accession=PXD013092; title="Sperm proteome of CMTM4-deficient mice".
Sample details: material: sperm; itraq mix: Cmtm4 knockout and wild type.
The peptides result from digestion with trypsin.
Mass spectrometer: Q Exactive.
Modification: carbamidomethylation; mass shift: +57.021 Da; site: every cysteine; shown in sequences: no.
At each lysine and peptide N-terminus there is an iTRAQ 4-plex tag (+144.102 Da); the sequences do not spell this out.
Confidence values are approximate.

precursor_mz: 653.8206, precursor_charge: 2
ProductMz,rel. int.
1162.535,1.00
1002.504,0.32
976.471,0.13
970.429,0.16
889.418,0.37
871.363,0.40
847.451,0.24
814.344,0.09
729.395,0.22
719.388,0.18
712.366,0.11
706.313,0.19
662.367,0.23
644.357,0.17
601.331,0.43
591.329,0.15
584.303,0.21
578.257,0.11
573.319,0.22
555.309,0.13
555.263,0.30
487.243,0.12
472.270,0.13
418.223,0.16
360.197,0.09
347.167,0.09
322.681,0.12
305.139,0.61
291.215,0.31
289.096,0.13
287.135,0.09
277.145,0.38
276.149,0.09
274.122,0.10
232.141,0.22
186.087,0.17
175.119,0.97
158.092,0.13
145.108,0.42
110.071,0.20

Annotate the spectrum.
175.119 -> y1+, 305.139 -> b1+, 601.331 -> y5+, 145.108 -> cleaved tag, 277.145 -> a1+, 889.418 -> y7+, 1002.504 -> y8+, 729.395 -> y6+, 584.303 -> y5-NH3+, 706.313 -> b4+, 418.223 -> b2+, 289.096 -> CQ internal, 158.092 -> y1-NH3+, 578.257 -> b3+, 712.366 -> y6-NH3+, 274.122 -> IC internal, 287.135 -> y2-NH3+

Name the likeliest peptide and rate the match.
CICQPSLER, probability 0.99

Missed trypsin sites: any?
No missed sites.

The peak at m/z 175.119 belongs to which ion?
The peak at m/z 175.119 is assigned to y1+, which represents the last residue (R), charge 1+.

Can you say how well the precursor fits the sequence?
A theoretical m/z of 653.8218 puts the error at -1.9 ppm.